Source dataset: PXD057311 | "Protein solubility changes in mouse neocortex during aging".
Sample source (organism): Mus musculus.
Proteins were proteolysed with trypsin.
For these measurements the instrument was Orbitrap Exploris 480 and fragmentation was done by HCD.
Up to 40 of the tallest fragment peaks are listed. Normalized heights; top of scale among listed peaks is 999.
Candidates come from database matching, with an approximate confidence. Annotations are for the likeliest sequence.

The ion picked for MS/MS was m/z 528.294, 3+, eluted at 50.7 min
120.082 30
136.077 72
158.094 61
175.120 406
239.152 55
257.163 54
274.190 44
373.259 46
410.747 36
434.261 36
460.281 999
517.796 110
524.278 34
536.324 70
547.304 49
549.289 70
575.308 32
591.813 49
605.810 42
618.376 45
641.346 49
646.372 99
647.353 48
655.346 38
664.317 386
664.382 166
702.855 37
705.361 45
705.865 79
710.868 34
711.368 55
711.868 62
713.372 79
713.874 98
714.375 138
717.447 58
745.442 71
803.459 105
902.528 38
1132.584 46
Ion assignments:
136.077,Imm-Y
158.094,y1-NH3
175.120,y1
257.163,y2-NH3
274.190,y2
373.259,y3
410.747,y6++
434.261,b1
460.281,y7++
517.796,y8++
524.278,b6++
536.324,y4
547.304,internal-VRQY
549.289,b2
575.308,y9++
605.810,b7++
647.353,y5-NH3
655.346,b8++
664.317,b3
664.382,y5
803.459,y6-NH3
902.528,y7-NH3
1132.584,y9-NH3
Top hit: (tmtpro)-EDDVRQYVVR - 0.99
Modified residues: a TMTpro tag on the N-terminus | Chemical formula: C62[13C]7H112N18[15N]2O22 | Bond coverage: 9 of 9 | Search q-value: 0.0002 | Species: Mus musculus | Neutral mass: 1581.860 Da | Residues the ladder does not order: none